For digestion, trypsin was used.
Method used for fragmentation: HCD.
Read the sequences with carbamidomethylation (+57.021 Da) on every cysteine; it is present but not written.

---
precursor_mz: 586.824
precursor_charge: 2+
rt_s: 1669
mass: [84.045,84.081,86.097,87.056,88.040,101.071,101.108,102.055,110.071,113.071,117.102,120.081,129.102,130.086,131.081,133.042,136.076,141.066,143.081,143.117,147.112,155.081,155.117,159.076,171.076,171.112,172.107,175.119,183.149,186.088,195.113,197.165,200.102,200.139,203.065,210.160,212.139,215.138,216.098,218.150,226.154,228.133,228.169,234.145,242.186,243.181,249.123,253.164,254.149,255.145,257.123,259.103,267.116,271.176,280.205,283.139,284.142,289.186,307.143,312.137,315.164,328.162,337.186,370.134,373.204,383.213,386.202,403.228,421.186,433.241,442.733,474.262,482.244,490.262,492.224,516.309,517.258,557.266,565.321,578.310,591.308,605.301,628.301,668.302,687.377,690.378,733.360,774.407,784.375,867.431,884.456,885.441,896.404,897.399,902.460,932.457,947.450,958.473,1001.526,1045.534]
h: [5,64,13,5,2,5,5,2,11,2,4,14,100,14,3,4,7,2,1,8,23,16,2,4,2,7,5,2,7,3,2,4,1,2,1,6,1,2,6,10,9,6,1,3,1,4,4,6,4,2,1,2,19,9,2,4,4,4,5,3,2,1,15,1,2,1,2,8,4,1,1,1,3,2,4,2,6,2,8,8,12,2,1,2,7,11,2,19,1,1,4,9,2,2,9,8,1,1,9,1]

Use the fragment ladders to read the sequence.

The precursor's neutral mass is 1171.633 Da, given m/z 586.824 and charge 2+.

Reading the y ions from the C-terminus, with water plus a proton (19.018) as the start:
y1 147.112: +128.094 = K
y2 218.150: +71.038 = A
y3 289.186: +71.036 = A
y4 403.228: +114.042 = N
y5 516.309: +113.081 = L/I
y7 687.377: +171.068 = a gap consistent with G + N
y8 774.407: +87.030 = S
y9 902.460: +128.053 = Q
y10 1001.526: +99.066 = V
Intact peptide (MH+) less the final y ion: 171.11 = K with the terminal +43.01

The b series is read from the N-terminus and starts from a proton (1.007):
b1 172.107: +171.100 = K with the terminal +43.01
b2 271.176: +99.069 = V
b(n) 884.456: +613.280 = residues left unassigned
Remaining mass between the last b ion and MH+ - H2O: 270.17 = residues left unassigned

What the steps support is [Carbamyl]-KVQS[171.068]LNAAK; they leave the rest open. Leu and Ile weigh the same, so both are written L.

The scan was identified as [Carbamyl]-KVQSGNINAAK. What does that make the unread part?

171.068 = GN (calculated 171.064)
Total: 1171.631 Da calculated, 1171.633 Da from the precursor.

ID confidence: confident, 99%
Matched peaks: 84.045 is Q-NH3 immonium, 84.081 is K-NH3 immonium, 86.097 is L/I immonium, 87.056 is N immonium, 101.071 is Q immonium, 101.108 is K immonium, 129.102 is y1-H2O, 130.086 is y1-NH3, 147.112 is y1, 172.107 is b1, 200.139 is y2-H2O, 218.150 is y2, 243.181 is a2, 253.164 is b2-H2O, 254.149 is b2-NH3, 257.123 is int. NAA, 259.103 is int. SGN, 271.176 is b2, 289.186 is y3, 315.164 is int. VQS, 386.202 is y4-NH3, 403.228 is y4, 442.733 is b8^2, 516.309 is y5, 578.310 is parent-NH3^2, 687.377 is y7, 774.407 is y8, 867.431 is b8-NH3, 884.456 is b8, 885.441 is y9-NH3, 902.460 is y9, 1001.526 is y10